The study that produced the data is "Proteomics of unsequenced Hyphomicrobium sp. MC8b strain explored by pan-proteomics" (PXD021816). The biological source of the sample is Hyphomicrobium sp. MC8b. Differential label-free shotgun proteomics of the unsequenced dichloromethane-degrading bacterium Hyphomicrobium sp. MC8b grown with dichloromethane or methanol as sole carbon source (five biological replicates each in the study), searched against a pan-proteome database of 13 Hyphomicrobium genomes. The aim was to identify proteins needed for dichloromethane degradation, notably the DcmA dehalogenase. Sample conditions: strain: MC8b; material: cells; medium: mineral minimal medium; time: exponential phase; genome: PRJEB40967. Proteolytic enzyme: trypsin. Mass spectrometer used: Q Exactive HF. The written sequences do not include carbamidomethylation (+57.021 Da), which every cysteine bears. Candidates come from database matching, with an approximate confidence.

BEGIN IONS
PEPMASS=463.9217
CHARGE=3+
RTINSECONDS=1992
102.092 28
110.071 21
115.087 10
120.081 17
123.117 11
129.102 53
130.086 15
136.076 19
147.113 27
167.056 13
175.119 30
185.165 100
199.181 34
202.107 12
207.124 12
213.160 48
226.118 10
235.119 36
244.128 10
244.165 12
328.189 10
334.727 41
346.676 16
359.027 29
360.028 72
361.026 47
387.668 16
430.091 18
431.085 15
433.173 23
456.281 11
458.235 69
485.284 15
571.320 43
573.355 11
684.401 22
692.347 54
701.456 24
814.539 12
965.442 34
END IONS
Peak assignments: 175.119 y1; 458.235 y4; 692.347 y6; 346.676 y6^2; 965.442 y9; 213.160 b2; 185.165 a2; 226.118 int(VSG-H2O); 244.128 int(VSG); 110.071 imm H
Matches:
  VLLVSGEPHPGER, 0.90
PTMs: none
Formula: C61H100N18O19
Monoisotopic mass: 1388.7412 Da
Error: +1.5 ppm
Intensity explained: 36%
Bonds covered: 5 of 12
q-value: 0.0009
Neutral mass: 1388.743 Da